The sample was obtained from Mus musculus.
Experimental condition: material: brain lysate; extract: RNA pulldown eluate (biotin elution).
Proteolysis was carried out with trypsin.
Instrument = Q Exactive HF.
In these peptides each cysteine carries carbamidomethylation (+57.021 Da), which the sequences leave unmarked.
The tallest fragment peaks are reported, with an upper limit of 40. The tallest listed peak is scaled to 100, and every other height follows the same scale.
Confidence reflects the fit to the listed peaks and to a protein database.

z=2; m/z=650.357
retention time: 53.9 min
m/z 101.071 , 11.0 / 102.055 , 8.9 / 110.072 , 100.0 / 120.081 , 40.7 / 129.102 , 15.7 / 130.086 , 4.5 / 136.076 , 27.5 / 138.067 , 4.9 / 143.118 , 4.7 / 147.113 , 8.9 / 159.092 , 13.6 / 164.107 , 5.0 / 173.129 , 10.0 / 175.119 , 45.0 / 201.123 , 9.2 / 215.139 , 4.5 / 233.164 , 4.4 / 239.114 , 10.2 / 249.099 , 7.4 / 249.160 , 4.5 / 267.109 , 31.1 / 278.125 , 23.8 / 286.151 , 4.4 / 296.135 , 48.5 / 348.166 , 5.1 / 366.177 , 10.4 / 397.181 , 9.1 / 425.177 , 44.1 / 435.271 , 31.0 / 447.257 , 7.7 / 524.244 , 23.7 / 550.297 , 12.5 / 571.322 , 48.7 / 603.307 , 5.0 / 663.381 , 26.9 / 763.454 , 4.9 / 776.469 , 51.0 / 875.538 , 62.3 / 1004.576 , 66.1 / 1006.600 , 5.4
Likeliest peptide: SAHEVILDFIR
How sure: confident, 99%
Mods: none | Formula: C59H94N16O17 | Monoisotopic mass: 1298.6983 Da | Cleavages seen: 8 of 10 | Measured neutral mass: 1298.699 Da
Peak assignments: 102.055 imm(E), 110.072 imm(H), 120.081 imm(F), 175.119 y1, 239.114 int(HE-CO), 249.099 int(HE-H2O), 267.109 int(HE), 278.125 b3-H2O, 296.135 b3, 348.166 int(HEV-H2O), 366.177 int(HEV), 397.181 a4, 425.177 b4, 435.271 y3, 524.244 b5, 550.297 y4, 571.322 y9 2+, 663.381 y5, 776.469 y6, 875.538 y7, 1004.576 y8